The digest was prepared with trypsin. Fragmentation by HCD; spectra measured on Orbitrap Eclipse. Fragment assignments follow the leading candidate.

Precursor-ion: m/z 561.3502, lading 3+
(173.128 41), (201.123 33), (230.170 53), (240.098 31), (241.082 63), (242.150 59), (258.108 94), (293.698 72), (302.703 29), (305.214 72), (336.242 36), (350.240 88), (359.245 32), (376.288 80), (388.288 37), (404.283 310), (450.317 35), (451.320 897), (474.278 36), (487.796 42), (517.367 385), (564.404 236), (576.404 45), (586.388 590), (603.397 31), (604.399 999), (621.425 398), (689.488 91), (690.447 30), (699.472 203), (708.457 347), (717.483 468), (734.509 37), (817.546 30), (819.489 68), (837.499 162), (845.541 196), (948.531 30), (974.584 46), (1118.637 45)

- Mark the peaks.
  173.128 -> internal LS-CO, 201.123 -> internal LS, 240.098 -> internal QE-H2O, 242.150 -> internal LQ, 258.108 -> internal QE, 302.703 -> y3-NH3²⁺, 305.214 -> cleaved tag, 376.288 -> a1, 404.283 -> b1, 451.320 -> y1, 474.278 -> y6-H2O²⁺, 517.367 -> b2, 564.404 -> y2, 576.404 -> a3, 586.388 -> b3-H2O, 604.399 -> b3, 621.425 -> y3, 689.488 -> a4, 690.447 -> y4-H2O, 699.472 -> b4-H2O, 708.457 -> y4, 717.483 -> b4, 817.546 -> a5, 819.489 -> y5-H2O, 837.499 -> y5, 845.541 -> b5, 948.531 -> y6-NH3, 974.584 -> b6, 1118.637 -> b8

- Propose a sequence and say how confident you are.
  {"(tmtpro)-VLSLQESGLK(tmtpro)": "99%"}

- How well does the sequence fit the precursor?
  Since the calculated m/z is 561.3496, the error works out to +1.0 ppm.

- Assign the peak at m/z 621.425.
  m/z 621.425 corresponds to y3, i.e. the last 3 residues (GLK), charge 1+.

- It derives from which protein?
  Filamin-B (Flnb, Q80X90), residues 2292 to 2301.